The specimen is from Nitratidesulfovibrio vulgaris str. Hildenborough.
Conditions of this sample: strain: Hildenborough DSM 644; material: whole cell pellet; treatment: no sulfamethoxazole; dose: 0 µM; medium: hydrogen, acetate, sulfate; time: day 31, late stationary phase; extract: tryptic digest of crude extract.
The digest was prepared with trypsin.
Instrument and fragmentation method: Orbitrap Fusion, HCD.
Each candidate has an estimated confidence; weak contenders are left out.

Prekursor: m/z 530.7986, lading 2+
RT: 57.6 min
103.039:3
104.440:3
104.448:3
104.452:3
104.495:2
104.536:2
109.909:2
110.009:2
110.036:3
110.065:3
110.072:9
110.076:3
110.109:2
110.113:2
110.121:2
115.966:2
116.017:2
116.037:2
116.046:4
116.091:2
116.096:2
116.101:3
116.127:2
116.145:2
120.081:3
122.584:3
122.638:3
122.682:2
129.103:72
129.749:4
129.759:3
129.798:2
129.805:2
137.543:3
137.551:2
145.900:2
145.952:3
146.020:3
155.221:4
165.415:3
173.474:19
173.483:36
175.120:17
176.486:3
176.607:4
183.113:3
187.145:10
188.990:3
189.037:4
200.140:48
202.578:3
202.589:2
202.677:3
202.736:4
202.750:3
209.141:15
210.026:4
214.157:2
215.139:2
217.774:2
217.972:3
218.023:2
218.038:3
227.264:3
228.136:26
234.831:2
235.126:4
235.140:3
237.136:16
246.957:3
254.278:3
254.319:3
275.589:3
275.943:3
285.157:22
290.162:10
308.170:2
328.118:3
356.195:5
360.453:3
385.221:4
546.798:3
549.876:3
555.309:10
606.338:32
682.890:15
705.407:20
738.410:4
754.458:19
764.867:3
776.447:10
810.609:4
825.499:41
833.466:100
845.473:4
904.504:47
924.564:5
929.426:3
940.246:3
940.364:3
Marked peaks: {"y1": 175.120, "y5": 606.338, "y6": 705.407, "y7": 776.447, "y8": 833.466, "y9": 904.504, "b2": 228.136, "b3": 285.157, "b4": 356.195, "y3-NH3": 385.221, "a1": 129.103, "a2": 200.140, "F immonium": 120.081}
Proposed peptides:
1) (cam)-VAGAVGFNLR: 85%
Calculated mass: 1059.5825 Da; Intensity explained: 49%; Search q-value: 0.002; Protein: Adenylyl-sulphate reductase, alpha subunit (aprA, Q72DT2); Organism: Nitratidesulfovibrio vulgaris; Observed mass: 1059.583 Da; Order taken from the database: G6-L9